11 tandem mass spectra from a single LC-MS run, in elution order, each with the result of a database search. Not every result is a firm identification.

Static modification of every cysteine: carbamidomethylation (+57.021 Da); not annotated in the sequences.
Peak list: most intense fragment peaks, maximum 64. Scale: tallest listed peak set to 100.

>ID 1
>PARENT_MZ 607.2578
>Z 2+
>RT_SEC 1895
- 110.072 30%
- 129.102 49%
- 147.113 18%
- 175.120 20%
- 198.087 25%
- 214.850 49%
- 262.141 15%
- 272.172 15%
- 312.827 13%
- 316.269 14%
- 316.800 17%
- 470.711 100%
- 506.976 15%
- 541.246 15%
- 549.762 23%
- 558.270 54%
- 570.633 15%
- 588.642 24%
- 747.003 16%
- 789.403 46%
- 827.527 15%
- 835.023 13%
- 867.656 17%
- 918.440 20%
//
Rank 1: no confident match

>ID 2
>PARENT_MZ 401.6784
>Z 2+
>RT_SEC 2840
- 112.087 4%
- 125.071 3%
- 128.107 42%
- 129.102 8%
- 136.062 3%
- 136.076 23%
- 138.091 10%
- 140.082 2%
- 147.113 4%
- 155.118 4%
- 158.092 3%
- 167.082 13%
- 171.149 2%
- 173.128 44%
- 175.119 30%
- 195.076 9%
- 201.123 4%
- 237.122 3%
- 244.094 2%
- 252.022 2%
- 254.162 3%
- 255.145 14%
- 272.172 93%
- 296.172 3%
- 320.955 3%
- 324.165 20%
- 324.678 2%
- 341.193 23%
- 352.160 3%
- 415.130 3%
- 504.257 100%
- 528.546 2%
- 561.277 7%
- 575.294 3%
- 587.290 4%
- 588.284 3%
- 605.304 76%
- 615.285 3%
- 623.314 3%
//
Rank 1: no peptide assigned

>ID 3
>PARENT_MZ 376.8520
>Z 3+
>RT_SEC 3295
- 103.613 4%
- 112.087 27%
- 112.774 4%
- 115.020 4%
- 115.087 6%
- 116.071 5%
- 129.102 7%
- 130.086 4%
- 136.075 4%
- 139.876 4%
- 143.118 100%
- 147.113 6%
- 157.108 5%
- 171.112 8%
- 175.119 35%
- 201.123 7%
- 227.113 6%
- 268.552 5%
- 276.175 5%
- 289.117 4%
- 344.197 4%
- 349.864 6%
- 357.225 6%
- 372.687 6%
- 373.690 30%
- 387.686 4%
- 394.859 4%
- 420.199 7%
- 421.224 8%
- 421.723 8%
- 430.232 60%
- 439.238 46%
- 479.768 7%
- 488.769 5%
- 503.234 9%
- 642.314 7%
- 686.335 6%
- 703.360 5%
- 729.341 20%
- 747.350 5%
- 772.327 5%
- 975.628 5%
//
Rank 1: SLRETDHDR
Conf.: 45%
Alternatives: none close
Annotated peaks:
- 175.119: y1
- 112.087: immonium R-NH3
- 420.199: b7 2+
- 201.123: b2
- 357.225: b3
- 772.327: y6
- 157.108: y1-H2O

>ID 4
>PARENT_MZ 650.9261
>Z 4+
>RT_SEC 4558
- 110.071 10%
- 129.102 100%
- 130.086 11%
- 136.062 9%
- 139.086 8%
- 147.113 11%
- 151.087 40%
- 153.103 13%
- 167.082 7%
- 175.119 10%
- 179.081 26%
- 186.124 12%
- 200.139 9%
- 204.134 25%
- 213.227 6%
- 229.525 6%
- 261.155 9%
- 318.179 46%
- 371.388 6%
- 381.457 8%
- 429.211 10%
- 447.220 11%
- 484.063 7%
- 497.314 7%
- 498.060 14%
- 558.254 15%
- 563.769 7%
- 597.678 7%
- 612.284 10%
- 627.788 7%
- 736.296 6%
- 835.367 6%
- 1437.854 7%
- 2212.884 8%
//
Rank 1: not identified

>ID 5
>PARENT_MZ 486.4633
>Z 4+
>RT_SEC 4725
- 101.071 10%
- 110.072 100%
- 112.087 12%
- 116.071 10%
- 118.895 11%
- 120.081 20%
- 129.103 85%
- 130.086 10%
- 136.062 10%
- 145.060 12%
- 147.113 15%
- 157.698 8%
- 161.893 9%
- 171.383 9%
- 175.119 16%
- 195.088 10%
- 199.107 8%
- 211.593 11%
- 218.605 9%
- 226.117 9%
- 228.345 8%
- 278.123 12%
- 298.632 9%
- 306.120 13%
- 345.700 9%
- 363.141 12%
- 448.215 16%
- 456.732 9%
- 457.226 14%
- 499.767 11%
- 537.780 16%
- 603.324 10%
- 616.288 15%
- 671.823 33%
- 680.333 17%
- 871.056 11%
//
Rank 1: no peptide assigned

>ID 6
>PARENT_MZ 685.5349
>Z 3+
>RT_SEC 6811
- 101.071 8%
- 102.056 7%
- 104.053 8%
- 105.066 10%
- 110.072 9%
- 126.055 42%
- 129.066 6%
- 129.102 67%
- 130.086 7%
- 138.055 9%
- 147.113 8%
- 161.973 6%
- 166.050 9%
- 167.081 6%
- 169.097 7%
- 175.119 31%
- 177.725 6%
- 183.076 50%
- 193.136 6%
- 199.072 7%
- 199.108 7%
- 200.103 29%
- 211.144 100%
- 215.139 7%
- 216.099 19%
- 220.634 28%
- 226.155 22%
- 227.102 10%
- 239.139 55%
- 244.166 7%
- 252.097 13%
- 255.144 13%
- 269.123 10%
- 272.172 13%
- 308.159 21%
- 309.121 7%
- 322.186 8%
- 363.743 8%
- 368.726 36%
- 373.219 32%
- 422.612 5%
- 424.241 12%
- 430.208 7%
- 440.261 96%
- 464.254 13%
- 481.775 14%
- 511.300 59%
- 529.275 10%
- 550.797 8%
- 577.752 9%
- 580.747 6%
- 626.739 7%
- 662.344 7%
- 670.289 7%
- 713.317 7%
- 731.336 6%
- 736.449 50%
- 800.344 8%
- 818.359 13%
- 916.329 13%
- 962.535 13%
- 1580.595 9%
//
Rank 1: no peptide assigned

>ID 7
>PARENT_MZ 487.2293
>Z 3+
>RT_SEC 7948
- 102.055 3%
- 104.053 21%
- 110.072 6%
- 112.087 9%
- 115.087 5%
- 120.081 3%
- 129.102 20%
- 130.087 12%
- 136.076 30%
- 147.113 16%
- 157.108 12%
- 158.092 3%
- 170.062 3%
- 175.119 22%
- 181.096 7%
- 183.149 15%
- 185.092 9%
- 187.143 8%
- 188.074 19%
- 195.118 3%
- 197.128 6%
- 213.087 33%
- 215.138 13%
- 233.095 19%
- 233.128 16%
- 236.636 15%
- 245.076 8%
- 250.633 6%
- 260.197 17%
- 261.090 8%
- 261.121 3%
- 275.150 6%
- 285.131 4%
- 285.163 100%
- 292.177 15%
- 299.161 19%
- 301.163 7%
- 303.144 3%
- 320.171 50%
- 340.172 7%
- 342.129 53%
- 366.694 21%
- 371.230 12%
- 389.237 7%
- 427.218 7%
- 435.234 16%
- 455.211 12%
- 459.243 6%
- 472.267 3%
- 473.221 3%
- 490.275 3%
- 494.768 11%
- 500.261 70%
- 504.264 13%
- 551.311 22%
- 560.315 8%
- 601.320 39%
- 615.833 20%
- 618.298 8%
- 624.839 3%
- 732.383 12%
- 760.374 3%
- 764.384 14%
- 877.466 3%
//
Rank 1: RYPT[Phospho]PYPDELK at M+1
Conf.: 90%
Alternatives: none close
Chemical formula: C64H96N15O22P
Annotated peaks:
- 500.261: b4-H3PO4
- 342.129: PDE internal
- 320.171: b2
- 601.320: y5
- 136.076: immonium Y
- 129.102: y1-H2O
- 299.161: b5-H3PO4 2+
- 260.197: y2
- 147.113: y1
- 292.177: a2
- 764.384: y6
- 504.264: y4
- 455.211: PDEL internal
- 130.087: y1-NH3
- 371.230: y3-H2O
- 112.087: immonium R-NH3
- 301.163: y5 2+
- 389.237: y3
- 250.633: b4-H3PO4 2+
- 760.374: b6-H3PO4
- 102.055: immonium E
- 303.144: b2-NH3

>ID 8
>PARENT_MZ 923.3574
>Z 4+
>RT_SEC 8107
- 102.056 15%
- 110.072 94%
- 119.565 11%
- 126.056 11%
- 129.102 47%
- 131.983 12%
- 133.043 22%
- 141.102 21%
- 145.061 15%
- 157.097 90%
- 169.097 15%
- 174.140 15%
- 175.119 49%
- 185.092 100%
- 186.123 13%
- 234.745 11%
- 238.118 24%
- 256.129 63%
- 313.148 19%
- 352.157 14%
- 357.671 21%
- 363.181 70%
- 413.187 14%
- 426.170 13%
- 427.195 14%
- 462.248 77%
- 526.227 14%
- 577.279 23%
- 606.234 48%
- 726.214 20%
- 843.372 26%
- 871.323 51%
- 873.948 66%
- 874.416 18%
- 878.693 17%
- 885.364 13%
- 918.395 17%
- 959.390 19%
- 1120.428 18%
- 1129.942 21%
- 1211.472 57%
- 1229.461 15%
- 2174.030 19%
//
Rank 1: unassigned

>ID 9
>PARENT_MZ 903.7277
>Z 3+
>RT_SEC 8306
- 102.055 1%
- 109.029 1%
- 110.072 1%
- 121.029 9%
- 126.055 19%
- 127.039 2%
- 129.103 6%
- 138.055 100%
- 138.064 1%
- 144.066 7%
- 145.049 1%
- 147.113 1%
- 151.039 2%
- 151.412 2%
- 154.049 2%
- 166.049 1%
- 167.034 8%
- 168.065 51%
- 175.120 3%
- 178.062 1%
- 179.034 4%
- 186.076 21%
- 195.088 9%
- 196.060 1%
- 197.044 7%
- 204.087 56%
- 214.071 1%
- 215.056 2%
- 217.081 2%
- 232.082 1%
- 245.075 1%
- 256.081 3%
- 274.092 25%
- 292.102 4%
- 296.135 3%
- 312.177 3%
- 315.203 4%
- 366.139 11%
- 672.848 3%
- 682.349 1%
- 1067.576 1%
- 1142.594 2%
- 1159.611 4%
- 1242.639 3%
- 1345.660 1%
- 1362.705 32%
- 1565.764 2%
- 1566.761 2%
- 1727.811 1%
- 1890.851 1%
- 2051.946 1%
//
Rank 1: unassigned

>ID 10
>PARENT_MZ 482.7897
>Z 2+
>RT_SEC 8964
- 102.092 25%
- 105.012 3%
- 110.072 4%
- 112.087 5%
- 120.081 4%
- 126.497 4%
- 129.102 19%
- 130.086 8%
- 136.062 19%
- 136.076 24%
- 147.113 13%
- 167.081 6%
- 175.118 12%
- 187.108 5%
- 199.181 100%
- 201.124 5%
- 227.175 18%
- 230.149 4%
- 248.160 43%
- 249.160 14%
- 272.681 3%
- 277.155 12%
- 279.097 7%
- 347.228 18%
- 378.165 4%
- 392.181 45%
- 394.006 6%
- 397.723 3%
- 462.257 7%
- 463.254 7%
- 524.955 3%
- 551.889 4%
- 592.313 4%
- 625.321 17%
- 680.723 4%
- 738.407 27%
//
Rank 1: no confident match

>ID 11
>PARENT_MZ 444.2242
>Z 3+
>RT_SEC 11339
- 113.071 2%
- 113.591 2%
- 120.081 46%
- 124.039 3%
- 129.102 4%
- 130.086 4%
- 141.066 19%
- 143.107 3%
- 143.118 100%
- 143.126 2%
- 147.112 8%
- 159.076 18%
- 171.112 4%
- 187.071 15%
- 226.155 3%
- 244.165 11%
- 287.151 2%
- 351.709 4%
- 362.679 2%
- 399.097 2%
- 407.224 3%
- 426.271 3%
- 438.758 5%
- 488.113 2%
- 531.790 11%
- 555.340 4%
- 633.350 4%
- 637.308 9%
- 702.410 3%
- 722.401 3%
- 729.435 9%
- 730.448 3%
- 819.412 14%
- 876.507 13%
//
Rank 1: none found

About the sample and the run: The sample derives from Homo sapiens. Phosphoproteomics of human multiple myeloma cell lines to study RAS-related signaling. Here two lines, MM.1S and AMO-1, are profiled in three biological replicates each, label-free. Experimental condition: health: multiple myeloma; strain: MM.1S; extract: phosphopeptide enrichment (Fe3+-IMAC). The digest was prepared with trypsin. Acquired on Q Exactive Plus with HCD.